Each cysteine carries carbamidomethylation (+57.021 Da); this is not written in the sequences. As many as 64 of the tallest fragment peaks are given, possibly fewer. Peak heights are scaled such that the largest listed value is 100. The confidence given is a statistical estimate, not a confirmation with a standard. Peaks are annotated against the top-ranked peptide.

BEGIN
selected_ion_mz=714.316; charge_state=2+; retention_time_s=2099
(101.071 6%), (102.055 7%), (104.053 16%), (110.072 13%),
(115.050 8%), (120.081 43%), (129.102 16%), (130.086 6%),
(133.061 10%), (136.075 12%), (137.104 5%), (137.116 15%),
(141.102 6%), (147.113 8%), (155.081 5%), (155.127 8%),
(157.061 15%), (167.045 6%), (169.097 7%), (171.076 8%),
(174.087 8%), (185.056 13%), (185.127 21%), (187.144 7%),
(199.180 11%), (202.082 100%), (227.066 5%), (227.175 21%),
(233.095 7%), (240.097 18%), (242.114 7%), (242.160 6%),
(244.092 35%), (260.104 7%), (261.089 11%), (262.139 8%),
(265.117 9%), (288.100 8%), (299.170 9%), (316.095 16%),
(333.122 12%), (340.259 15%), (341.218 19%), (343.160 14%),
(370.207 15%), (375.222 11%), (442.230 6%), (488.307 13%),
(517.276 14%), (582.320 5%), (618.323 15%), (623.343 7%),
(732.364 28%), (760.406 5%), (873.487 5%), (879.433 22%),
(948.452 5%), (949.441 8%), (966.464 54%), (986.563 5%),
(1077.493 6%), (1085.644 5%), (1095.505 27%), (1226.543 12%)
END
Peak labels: 185.127 [y1 +R(+10)], 299.170 [y2 +N], 370.207 [y3 +A], 517.276 [y4 +F], 618.323 [y5 +T], 732.364 [y6 +N], 879.433 [y7 +F], 966.464 [y8 +S], 1095.505 [y9 +E], 1226.543 [y10 +M], 202.082 [b2 +SN], 333.122 [b3 +M], 948.452 [y8-H2O], 949.441 [y8-NH3], 1077.493 [y9-H2O], 185.056 [b2-NH3], 316.095 [b3-NH3], 174.087 [a2], 233.095 [internal ME-CO], 261.089 [internal ME], 102.055 [imm(E)], 104.053 [imm(M)], 120.081 [imm(F)]
ID: SNMESFNTFANR(+10)
Confidence: 99%
Modifications: a heavy SILAC label on R12 | Elemental formula: C53[13C]6H88N14[15N]4O21S | Calculated monoisotopic mass: 1426.6175 Da | Explained intensity: 54% | Backbone bonds with an ion: 10 of 11 | From protein: TATA box-binding protein-associated factor RNA polymerase I subunit A (TAF1A, Q15573) | Residues whose order the peaks leave open: S1-N2

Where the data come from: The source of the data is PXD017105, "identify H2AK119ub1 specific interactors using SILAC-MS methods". The sample derives from Homo sapiens. Digestion: trypsin. Peptides were fragmented with HCD and the spectra were recorded on Q Exactive.